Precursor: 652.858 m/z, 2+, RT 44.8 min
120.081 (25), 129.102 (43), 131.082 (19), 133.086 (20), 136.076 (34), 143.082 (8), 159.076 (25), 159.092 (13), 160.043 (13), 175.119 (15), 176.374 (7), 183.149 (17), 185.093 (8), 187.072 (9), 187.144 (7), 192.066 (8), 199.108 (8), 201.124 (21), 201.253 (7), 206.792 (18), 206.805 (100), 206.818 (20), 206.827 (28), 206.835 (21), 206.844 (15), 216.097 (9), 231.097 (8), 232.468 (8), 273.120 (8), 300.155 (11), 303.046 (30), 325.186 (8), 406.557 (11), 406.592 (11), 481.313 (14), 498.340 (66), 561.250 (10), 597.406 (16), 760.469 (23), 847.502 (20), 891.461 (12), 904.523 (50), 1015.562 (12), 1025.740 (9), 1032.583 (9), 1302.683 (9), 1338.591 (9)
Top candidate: SAGGQGSYVPLLR
Estimated probability: 90%
PTMs: none
Elemental formula: C57H93N17O18
Calculated monoisotopic mass: 1303.6884 Da
Bond coverage: 9 of 12
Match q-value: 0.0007
Source protein: Lipolysis-stimulated lipoprotein receptor (LSR, Q86X29)
Protein positions: 365-377
Species: Homo sapiens
Residues the ladder does not order: S1-A2, P10-L12
Marked peaks: 175.119 y1, 498.340 y4, 597.406 y5, 760.469 y6, 847.502 y7, 904.523 y8, 1032.583 y9, 159.076 b2, 216.097 b3, 273.120 b4, 481.313 y4-NH3, 1015.562 y9-NH3, 131.082 a2, 136.076 imm(Y)

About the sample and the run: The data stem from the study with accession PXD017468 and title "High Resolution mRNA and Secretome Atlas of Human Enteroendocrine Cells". The sample was sourced from Homo sapiens. Recorded for this sample: material: organoid conditioned medium; treatment: forskolin; dose: 10 µM; time: 24 h secretion after 5 days differentiation; extract: 10 kDa filtrate, endogenous peptides. Protease used: trypsin. Acquired on Q Exactive HF with HCD.